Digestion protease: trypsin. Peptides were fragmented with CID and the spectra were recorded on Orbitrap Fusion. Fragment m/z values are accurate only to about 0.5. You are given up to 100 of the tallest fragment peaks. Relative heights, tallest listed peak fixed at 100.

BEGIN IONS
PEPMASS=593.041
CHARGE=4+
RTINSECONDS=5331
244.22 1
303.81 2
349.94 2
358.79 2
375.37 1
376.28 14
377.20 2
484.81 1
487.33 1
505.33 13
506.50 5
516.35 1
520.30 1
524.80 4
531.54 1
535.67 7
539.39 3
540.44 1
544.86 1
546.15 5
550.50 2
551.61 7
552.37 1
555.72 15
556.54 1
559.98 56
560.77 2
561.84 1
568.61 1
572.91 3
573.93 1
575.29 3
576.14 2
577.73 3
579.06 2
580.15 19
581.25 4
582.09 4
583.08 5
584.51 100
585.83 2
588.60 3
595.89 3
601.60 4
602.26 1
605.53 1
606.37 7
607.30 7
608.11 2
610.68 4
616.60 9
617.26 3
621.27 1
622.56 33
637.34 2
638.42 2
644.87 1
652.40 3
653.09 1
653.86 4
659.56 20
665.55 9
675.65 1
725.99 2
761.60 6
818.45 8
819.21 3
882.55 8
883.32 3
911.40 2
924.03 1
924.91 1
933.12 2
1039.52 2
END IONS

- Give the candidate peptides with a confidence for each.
  DPDDHTVC[Carbamidomethyl]HLLFANQTEK[TMT6plex], probability 99%

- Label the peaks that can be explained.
  622.56 is b16³⁺ | 659.56 is b17-H2O³⁺ | 580.15 is b5 | 376.28 is y1 | 505.33 is y2 | 665.55 is b17³⁺ | 882.55 is b15²⁺ | 818.45 is b14²⁺ | 606.37 is y3 | 761.60 is b13²⁺ | 506.50 is y2+i | 581.25 is b5+i | 539.39 is b9²⁺ | 595.89 is b10²⁺ | 652.40 is b11²⁺ | 377.20 is y1+i | 725.99 is b12²⁺

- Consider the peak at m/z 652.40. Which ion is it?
  The signal at m/z 652.40 corresponds to b11²⁺, namely the first 11 residues (DPDDHTVCHLL), charge 2+.

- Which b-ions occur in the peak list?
  b5, b9, b10, b11, b12, b13, b14, b15, b16 and b17.